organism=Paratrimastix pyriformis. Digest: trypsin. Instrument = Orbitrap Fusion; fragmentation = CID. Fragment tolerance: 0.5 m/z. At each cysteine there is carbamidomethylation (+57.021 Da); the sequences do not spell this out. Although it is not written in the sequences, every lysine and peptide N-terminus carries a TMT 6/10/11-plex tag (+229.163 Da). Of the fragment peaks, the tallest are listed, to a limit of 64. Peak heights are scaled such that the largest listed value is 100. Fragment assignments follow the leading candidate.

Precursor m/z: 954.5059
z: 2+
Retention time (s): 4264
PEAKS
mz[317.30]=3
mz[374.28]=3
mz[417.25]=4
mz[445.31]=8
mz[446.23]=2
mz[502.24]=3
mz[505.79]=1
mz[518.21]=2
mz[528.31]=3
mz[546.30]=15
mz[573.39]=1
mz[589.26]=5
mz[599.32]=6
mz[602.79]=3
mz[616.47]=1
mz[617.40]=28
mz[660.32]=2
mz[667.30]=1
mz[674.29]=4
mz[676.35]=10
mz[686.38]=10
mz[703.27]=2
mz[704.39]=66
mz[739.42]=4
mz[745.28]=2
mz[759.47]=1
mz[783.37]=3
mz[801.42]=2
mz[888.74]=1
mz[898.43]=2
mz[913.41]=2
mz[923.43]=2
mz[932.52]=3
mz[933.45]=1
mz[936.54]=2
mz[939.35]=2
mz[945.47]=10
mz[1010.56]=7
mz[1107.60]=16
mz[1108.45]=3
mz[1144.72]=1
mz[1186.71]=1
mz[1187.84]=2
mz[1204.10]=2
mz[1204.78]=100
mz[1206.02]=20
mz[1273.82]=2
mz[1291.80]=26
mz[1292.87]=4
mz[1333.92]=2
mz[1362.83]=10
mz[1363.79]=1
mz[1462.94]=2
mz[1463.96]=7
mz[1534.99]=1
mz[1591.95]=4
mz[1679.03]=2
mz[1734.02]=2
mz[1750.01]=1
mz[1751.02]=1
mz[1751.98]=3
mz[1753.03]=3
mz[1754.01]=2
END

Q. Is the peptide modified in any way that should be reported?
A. None.

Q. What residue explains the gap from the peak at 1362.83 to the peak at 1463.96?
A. The spacing comes out at 101.13. That corresponds to threonine (T), residue mass 101.05.

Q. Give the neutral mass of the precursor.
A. (m/z − 1.00728) × 2 = 1906.997 Da.

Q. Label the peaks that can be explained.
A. 674.29 (y6) | 913.41 (y9) | 1010.56 (y10) | 1107.60 (y11) | 1204.78 (y12) | 602.79 (y12(2+)) | 1291.80 (y13) | 1362.83 (y14) | 1463.96 (y15) | 374.28 (b2) | 445.31 (b3) | 546.30 (b4) | 617.40 (b5) | 704.39 (b6) | 1462.94 (b14) | 1734.02 (b17) | 1187.84 (y12-NH3) | 528.31 (b4-H2O) | 599.32 (b5-H2O) | 686.38 (b6-H2O) | 783.37 (b7-H2O) | 417.25 (a3) | 589.26 (a5) | 676.35 (a6) | 945.47 (precursor-H2O(2+)) | 1108.45 (y11 isotope) | 1292.87 (y13 isotope) | 1363.79 (y14 isotope)

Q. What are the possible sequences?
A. SGATASPPPPAAVEEAAR
Confidence in the match: near certain